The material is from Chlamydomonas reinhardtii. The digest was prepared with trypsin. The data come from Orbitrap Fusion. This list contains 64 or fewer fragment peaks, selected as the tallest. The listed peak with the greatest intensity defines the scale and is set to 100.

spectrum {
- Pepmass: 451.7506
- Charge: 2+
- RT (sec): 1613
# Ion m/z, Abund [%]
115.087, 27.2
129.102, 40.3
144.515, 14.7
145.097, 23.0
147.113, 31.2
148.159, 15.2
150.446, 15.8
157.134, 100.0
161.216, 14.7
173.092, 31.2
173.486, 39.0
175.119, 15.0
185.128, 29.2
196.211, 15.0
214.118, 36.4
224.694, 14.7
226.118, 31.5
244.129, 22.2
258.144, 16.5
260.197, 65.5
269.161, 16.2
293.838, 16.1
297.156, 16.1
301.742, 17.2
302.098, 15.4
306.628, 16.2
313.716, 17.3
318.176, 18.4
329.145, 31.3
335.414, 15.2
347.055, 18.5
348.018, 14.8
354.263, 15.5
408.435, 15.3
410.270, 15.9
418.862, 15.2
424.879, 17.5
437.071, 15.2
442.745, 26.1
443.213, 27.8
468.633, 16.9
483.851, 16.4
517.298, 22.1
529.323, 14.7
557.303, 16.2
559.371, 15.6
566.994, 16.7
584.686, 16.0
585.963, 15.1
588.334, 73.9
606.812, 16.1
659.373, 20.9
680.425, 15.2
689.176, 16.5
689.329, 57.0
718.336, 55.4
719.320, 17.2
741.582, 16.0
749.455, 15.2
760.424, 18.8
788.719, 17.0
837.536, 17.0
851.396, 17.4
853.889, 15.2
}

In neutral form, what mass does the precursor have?
(m/z − 1.00728) × 2 = 901.487 Da.

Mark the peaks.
[(147.11, "y(1)+ +K"), (260.20, "y(2)+ +I"), (517.30, "y(5)+ +AAD"), (588.33, "y(6)+ +A"), (659.37, "y(7)+ +A"), (760.42, "y(8)+ +T"), (244.13, "b(3)+ +AAT"), (129.10, "y(1)-H2O+"), (226.12, "b(3)-H2O+"), (297.16, "b(4)-H2O+"), (115.09, "a(2)+"), (442.75, "precursor-H2O++"), (214.12, "internal AAA"), (329.15, "internal AAAD")]

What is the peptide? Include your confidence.
AATAAAADIK
Estimated confidence: almost certain, 99%

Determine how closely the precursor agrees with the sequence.
Theoretical m/z = 451.7507, thus error = -0.3 ppm.

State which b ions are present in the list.
b3.